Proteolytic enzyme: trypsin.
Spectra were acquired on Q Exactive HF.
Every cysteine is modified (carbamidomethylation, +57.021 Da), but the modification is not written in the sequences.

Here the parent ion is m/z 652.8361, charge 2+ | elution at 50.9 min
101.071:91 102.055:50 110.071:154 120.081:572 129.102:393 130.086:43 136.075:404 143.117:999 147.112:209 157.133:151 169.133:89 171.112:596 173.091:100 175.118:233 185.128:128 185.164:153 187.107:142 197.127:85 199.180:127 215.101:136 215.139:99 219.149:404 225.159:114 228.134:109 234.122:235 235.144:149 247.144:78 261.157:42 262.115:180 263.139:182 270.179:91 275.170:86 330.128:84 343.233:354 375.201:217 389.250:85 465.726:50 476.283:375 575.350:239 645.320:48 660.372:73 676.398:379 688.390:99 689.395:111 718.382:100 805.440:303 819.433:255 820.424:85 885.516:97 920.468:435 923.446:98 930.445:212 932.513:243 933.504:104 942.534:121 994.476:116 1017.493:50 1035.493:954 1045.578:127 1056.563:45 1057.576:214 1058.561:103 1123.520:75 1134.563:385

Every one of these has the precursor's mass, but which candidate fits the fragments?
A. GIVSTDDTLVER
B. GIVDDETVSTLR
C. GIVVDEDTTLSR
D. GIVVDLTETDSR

The peptide is GIVDDETVSTLR (B). Matching b and y ions: 5 for A, 11 for B, 7 for C and 5 for D.

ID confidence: very strong
Annotated peaks: {"a2": 143.12, "y9": 1035.49, "b2": 171.11, "y8": 920.47, "y10": 1134.56, "y6": 676.40, "y4": 476.28, "y7": 805.44, "y5": 575.35, "y1": 175.12, "b3": 270.18, "y3": 389.25, "int VDD": 330.13, "E immonium": 102.06}